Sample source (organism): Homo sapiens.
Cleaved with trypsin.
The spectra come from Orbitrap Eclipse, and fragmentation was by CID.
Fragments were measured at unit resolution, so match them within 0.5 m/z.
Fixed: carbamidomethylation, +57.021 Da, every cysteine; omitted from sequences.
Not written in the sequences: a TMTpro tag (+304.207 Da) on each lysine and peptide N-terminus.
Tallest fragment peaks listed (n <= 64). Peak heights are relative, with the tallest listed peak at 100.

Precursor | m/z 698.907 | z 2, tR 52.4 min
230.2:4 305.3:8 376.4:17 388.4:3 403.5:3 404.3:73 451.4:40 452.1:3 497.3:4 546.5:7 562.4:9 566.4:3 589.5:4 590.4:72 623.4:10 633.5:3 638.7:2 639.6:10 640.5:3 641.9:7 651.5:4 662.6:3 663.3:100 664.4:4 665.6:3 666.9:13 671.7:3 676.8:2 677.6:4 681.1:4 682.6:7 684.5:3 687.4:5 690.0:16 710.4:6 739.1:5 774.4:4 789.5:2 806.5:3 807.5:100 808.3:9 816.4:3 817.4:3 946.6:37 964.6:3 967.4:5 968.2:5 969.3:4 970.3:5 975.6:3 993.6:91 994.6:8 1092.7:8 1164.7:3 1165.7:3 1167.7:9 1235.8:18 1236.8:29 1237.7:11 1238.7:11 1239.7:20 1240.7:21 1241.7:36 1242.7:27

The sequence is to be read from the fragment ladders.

With m/z 698.907 and charge 2+, the precursor has a neutral mass of 1395.799 Da.

y series, C-terminal end first, starting from the mass of water plus a proton (19.018):
y1 451.4: +432.4 = K(+304.21)
y2 566.4: +115.0 = D
y3 623.4: +57.0 = G
y4 710.4: +87.0 = S
y5 807.5: +97.1 = P
y6 993.6: +186.1 = W
Step from the final y ion to the whole peptide (MH+): 403.2 = V with the terminal +304.21

b ions read from the N-terminal end; the starting point is a proton (1.007):
b1 404.3: +403.3 = V with the terminal +304.21
b2 590.4: +186.1 = W
b3 687.4: +97.0 = P
b4 774.4: +87.0 = S
b6 946.6: +172.2 = a gap that could be A + T, or D + G
Step from the last b ion to MH+ less water: 432.2 = K(+304.21)

The peptide VWPSGDK is the match, with a theoretical mass of 1395.801 Da.

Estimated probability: 99%
Fragment matches: a1 376.4, b1 404.3, y1 451.4, y6^2 497.3, a2 562.4, y2 566.4, b2 590.4, y3 623.4, b3 687.4, precursor-H2O^2 690.0, y4 710.4, b4 774.4, y5-H2O 789.5, y5 807.5, y5 isotope 808.3, b6 946.6, y6-H2O 975.6, y6 993.6, y6 isotope 994.6